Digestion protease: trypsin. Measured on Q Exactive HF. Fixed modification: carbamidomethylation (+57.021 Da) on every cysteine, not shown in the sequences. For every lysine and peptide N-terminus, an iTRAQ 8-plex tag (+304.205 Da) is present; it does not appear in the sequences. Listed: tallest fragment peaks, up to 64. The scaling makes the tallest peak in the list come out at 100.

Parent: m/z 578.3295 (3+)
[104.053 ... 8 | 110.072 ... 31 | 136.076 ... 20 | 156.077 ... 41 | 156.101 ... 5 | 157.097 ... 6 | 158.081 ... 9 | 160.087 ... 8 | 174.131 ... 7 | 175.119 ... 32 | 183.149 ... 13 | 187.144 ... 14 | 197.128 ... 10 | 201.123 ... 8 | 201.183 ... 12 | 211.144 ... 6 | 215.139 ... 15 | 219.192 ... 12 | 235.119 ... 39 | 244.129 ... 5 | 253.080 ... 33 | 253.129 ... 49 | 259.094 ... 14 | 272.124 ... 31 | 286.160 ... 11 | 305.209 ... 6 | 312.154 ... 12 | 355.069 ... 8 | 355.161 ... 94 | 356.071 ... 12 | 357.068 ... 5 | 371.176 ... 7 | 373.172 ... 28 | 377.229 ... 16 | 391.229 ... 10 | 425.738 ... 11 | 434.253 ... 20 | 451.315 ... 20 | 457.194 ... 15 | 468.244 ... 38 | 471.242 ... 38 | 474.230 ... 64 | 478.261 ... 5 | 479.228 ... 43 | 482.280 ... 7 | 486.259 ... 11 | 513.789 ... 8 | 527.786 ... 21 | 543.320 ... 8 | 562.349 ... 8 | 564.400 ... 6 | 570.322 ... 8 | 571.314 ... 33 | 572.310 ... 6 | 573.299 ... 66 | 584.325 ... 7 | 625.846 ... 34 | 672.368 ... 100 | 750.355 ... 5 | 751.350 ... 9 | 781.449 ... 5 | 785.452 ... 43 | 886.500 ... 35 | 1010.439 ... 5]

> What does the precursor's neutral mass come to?
A neutral mass of 1731.967 Da follows from (m/z − 1.00728) × 3.

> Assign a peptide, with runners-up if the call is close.
EHPICIITVLPH
Certainty: 99%

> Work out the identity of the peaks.
mz,ion
253.129,y2+
156.077,y1+
235.119,y2-H2O+
471.242,b5++
625.846,b8-H2O++
571.314,b2+
110.072,imm. H
527.786,b6++
434.253,b1+
286.160,b2++
391.229,b4++
543.320,a2+
584.325,b7++
371.176,PIC internal
781.449,b4+

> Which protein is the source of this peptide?
protein disulfide-isomerase (C7M84_017214, A0A3R7P9X4), residues 220 to 231 (other genes whose proteins hold it: 1).

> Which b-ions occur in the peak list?
b1, b2, b4, b5, b6 and b7.

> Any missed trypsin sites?
There are none.